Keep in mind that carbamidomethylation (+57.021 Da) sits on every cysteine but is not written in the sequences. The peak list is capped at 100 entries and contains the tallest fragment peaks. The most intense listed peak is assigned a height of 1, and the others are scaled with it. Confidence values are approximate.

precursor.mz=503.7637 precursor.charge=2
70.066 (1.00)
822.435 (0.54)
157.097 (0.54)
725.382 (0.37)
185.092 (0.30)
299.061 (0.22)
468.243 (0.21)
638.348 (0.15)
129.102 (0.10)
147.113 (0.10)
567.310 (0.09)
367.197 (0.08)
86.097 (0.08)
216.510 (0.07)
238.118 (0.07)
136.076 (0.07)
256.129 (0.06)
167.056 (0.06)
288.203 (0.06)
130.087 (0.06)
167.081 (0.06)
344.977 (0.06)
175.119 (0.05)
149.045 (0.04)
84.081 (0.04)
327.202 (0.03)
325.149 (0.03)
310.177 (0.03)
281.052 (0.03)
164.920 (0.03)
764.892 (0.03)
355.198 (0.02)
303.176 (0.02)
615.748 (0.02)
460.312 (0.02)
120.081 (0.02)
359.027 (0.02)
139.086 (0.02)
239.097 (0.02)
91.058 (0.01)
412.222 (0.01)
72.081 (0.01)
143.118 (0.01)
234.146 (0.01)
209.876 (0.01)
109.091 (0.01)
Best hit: PSPSAVTGYK
Chance of being right: 0.99
PTMs: none
Protein: Collagen alpha-1(XII) chain (Col12a1, Q60847)
Protein positions: 356-365
Organism: Mus musculus
Measured neutral mass: 1005.513 Da
Peptide ends: one end was not made by the enzyme
Interpreted peaks:
- imm(P), 70.07
- imm(V), 72.08
- imm(K-NH3), 84.08
- y1-H2O, 129.10
- y1-NH3, 130.09
- imm(Y), 136.08
- y1, 147.11
- a2, 157.10
- b2-H2O, 167.08
- b2, 185.09
- int. PSA-H2O, 238.12
- int. PSA, 256.13
- y2, 310.18
- int. PSAV, 355.20
- y3, 367.20
- y4, 468.24
- y5, 567.31
- y6, 638.35
- y7, 725.38
- y8, 822.44

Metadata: The sample comes from Mus musculus. Conditions of this sample: strain: C57BL/6; material: knee joint cartilage; health: osteoarthritis (anterior cruciate ligament transection). Protease for the digest: trypsin. MS/MS acquired on Q Exactive HF.